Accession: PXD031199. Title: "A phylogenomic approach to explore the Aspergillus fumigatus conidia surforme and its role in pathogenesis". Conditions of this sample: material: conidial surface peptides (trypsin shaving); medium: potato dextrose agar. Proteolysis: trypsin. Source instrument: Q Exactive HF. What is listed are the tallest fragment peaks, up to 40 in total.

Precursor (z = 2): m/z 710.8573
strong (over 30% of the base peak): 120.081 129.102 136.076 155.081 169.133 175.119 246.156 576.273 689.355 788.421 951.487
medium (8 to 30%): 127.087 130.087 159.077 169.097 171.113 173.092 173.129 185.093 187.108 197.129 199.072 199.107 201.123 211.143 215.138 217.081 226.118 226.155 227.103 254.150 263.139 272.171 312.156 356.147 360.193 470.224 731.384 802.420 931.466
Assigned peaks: y1 +R = 175.12, y2 +A = 246.16, y6 = 576.27, y7 +L = 689.36, y8 +V = 788.42, y9 +Y = 951.49, b2 +DT = 217.08, b5 +GPV = 470.22, b2-H2O = 199.07, int. GP-CO = 127.09, int. GP = 155.08, int. TG = 159.08, int. PV-CO = 169.13, int. LG = 171.11, int. PV = 197.13, int. GPV = 254.15, int. VY = 263.14, int. PVY = 360.19, imm Y = 136.08
First choice: DTGPVYVLGTGDAR, near certain, 99%
PTMs: none; Precursor error: +0.4 ppm; Explained intensity: 62%; Cleavages seen: 7 of 13; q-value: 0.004; Residues whose order the peaks leave open: D1-T2, G3-V5, G9-D12